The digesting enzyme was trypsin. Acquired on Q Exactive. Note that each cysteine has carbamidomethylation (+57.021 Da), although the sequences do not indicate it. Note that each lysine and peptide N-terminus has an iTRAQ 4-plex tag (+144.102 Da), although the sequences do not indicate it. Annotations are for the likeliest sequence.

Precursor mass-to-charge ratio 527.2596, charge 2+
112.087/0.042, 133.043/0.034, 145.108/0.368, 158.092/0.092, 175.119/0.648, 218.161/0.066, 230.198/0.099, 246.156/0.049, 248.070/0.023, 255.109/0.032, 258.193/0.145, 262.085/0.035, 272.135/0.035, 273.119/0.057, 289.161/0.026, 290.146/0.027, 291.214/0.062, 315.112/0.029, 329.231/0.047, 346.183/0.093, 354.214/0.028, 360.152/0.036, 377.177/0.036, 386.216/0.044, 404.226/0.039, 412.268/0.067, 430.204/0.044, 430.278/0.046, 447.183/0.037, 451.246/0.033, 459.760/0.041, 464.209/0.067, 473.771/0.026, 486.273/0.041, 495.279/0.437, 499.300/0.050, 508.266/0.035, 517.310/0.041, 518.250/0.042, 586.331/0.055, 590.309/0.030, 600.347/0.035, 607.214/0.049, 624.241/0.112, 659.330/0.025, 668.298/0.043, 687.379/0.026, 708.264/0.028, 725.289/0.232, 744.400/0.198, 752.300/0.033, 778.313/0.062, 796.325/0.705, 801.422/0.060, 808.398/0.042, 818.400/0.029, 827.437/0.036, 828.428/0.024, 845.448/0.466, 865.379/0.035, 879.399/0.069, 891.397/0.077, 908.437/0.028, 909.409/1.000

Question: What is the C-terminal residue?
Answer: Arginine, i.e. R.

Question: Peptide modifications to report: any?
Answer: Negative.

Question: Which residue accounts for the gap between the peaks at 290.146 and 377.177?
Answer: The distance between the peaks is 87.031, which fits the residue mass of serine (S), 87.032.

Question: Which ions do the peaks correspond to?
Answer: 175.119 -> y1, 290.146 -> y2, 377.177 -> y3, 464.209 -> y4, 624.241 -> y5, 725.289 -> y6, 796.325 -> y7, 258.193 -> b1, 329.231 -> b2, 430.278 -> b3, 590.309 -> b4, 879.399 -> b7, 158.092 -> y1-NH3, 272.135 -> y2-H2O, 273.119 -> y2-NH3, 360.152 -> y3-NH3, 447.183 -> y4-NH3, 607.214 -> y5-NH3, 708.264 -> y6-NH3, 778.313 -> y7-H2O, 412.268 -> b3-H2O, 659.330 -> b5-H2O, 230.198 -> a1, 518.250 -> precursor-H2O(2+), 248.070 -> internal CS, 262.085 -> internal TC, 112.087 -> imm. R-NH3, 133.043 -> imm. C(cam), 145.108 -> tag ion

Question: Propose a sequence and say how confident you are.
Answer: LATCSSDR
Estimated confidence: almost certain

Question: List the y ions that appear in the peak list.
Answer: y1, y2, y3, y4, y5, y6 and y7.

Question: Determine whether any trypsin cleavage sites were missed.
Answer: Zero.

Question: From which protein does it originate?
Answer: Protein SEC13 homolog (Sec13, Q9D1M0), residues 28 to 35.

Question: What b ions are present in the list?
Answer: b1, b2, b3, b4 and b7.